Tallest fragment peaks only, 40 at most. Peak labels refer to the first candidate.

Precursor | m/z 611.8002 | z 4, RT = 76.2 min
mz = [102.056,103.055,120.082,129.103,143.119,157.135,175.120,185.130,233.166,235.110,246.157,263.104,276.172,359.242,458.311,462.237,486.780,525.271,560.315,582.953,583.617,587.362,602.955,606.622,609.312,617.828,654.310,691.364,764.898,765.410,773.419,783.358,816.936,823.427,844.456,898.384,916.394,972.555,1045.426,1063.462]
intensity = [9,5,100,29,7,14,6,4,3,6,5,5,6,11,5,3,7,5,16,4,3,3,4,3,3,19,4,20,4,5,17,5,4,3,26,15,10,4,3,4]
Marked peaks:
a1: 102.056
F immonium: 120.082
internal LA-CO: 157.135
y1: 175.120
internal LA: 185.130
internal DF-CO: 235.110
y2: 246.157
internal DF: 263.104
internal FK: 276.172
y3: 359.242
y4: 458.311
internal DFKA: 462.237
y9 2+: 486.780
b5-H2O: 525.271
y10 2+: 560.315
y11-NH3 2+: 609.312
y11 2+: 617.828
b6-H2O: 654.310
y12 2+: 691.364
y13 2+: 764.898
y7: 773.419
b7-H2O: 783.358
y8: 844.456
b8-H2O: 898.384
b8: 916.394
y9: 972.555
b9: 1063.462
Top candidate: EGLKDEEDFFDFKAGEEVLAR (firm)
Modified residues: none
Elemental formula: C109H162N26O38
Precursor mass error: +7.1 ppm
Explained intensity: 82%
Organism: Homo sapiens
Residues whose order the peaks leave open: E1-D8, G15-E17

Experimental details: Species: Homo sapiens. The sample was digested using trypsin. The technique used to fragment the peptides was HCD.